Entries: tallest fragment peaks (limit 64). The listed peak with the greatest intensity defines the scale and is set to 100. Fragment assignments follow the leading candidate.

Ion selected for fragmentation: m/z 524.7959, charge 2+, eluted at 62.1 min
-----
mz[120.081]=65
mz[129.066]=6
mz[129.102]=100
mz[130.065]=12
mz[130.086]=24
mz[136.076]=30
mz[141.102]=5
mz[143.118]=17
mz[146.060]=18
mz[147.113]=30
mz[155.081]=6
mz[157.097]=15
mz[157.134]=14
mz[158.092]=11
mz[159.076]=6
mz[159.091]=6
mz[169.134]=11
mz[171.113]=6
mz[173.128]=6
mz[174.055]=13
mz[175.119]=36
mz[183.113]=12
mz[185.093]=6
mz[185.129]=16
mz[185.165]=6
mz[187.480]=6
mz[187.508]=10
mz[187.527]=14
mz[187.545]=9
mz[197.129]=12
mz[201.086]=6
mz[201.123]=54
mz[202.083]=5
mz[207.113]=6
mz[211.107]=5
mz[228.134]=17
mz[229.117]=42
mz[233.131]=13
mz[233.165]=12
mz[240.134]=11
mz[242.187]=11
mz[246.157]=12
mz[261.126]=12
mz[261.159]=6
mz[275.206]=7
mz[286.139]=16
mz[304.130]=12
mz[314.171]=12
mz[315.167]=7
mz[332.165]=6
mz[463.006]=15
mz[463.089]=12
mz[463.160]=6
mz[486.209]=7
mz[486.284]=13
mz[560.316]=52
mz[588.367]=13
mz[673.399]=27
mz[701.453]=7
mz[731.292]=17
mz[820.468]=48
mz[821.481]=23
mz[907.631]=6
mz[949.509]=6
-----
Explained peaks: y1 +R (175.119), y2 +A (246.157), y5 +SNL (560.316), y6 +L (673.399), y7 +F (820.468), y8 +E (949.509), b2 +VE (229.117), y1-17 (158.092), b2-18 (211.107), a2 (201.123), LSN internal (315.167), immonium F (120.081)
Proposed sequence: VEFLSNLAR (very high)
Chemical formula: C47H77N13O14 | Calculated mass: 1047.5713 Da | Share of listed intensity explained: 35% | Backbone bonds with an ion: 6 of 8

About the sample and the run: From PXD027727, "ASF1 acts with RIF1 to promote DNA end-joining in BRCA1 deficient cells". The biological material was derived from Homo sapiens. Sample conditions: strain: HEK293T; material: cells; genotype: overexpression of SFB-tagged ASF1B; treatment: bait: SFB-ASF1B; extract: tandem affinity purification. The protease used was trypsin. Tandem mass spectra were obtained on Q Exactive HF by means of HCD fragmentation.